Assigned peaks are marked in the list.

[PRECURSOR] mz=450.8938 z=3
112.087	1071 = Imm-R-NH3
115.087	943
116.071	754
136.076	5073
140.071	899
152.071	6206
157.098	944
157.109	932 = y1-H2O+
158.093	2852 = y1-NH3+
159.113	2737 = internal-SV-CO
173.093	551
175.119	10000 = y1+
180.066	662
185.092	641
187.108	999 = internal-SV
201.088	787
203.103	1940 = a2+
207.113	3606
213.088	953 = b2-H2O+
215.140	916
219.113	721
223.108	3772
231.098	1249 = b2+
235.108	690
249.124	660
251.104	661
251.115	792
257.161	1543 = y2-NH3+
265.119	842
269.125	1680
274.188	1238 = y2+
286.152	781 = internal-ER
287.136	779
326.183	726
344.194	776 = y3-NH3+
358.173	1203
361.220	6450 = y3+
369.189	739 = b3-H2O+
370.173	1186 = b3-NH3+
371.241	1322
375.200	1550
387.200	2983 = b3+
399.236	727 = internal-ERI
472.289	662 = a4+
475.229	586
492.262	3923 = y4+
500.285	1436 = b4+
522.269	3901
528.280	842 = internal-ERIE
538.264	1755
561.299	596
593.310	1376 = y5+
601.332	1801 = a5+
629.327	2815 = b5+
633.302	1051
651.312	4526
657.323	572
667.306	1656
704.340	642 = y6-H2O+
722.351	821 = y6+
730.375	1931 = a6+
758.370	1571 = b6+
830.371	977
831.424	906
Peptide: TERIEETMSVR
How sure: firm
Modifications: none
Chemical formula: C54H95N17O21S
Precursor mass error: -1.0 ppm
Intensity explained: 51%
Bond coverage: 9 of 10
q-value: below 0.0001
Protein's organism: Mus musculus
Precursor neutral mass: 1349.660 Da

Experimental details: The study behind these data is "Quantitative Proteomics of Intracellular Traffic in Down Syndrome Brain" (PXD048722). The sample was obtained from Mus musculus. The sample: strain: Ts65Dn x B6C3F1 offspring; material: cerebral cortex synaptic fraction; extract: Triton-insoluble synaptic fraction. Proteolysis: trypsin. Spectra were acquired on Orbitrap Fusion.